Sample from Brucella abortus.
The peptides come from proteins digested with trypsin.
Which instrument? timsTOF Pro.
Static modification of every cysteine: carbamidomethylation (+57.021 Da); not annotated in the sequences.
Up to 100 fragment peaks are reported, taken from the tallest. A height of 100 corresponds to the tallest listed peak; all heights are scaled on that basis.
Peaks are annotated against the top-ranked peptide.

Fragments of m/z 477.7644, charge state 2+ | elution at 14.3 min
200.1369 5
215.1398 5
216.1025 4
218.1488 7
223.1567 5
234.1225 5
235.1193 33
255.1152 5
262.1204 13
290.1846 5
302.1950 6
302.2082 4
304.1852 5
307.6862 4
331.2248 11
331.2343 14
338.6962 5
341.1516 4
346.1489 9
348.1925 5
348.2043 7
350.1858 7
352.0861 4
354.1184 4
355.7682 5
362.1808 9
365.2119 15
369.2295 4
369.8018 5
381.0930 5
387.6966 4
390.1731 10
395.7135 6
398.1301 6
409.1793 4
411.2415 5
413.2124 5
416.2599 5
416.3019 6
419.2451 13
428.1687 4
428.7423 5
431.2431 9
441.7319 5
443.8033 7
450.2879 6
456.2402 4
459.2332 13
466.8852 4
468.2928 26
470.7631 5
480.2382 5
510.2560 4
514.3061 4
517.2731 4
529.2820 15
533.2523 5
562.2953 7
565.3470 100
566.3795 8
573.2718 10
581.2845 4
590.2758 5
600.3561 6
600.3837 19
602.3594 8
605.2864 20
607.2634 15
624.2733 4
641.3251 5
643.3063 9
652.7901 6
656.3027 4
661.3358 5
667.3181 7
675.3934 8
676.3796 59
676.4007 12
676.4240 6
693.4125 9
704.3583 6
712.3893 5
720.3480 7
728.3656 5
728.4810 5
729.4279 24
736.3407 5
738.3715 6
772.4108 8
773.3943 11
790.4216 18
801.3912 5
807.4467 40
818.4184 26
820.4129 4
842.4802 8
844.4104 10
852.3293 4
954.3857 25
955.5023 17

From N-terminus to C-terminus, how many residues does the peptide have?
A total of 8 residues.

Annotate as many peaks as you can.
218.1488 y2, 331.2343 y3, 468.2928 y4, 565.3470 y5, 693.4125 y6, 807.4467 y7, 262.1204 b2, 390.1731 b3, 676.3796 y6-NH3, 338.6962 y6-NH3++, 790.4216 y7-NH3, 395.7135 y7-NH3++, 607.2634 b5-NH3, 720.3480 b6-NH3, 234.1225 a2, 362.1808 a3, 348.2043 int PHI

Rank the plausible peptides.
{"FNQPHIAK": 0.99}

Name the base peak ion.
What appears at m/z 565.3470 is y5, namely the last 5 residues (PHIAK), charge 1+.

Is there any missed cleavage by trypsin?
No.

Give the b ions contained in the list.
b2 and b3.

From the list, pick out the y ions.
y2, y3, y4, y5, y6 and y7.